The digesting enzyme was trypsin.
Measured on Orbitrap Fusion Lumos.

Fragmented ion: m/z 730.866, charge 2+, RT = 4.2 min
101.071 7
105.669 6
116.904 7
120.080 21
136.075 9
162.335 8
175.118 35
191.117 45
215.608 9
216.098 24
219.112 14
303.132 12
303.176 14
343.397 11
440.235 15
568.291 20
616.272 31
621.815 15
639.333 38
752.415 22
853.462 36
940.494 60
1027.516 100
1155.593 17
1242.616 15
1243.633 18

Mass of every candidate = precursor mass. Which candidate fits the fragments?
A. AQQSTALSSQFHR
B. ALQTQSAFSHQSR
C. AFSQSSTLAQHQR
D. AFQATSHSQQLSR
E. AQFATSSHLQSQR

C

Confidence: 0.99
Ions assigned:
- Imm-Q, 101.07
- Imm-F, 120.08
- y1, 175.12
- a2, 191.12
- internal SQ, 216.10
- b2, 219.11
- internal SQS, 303.13
- y2, 303.18
- y3, 440.24
- y4, 568.29
- y11++, 621.82
- y5, 639.33
- y6, 752.42
- y7, 853.46
- y8, 940.49
- y9, 1027.52
- y10, 1155.59
- y11, 1242.62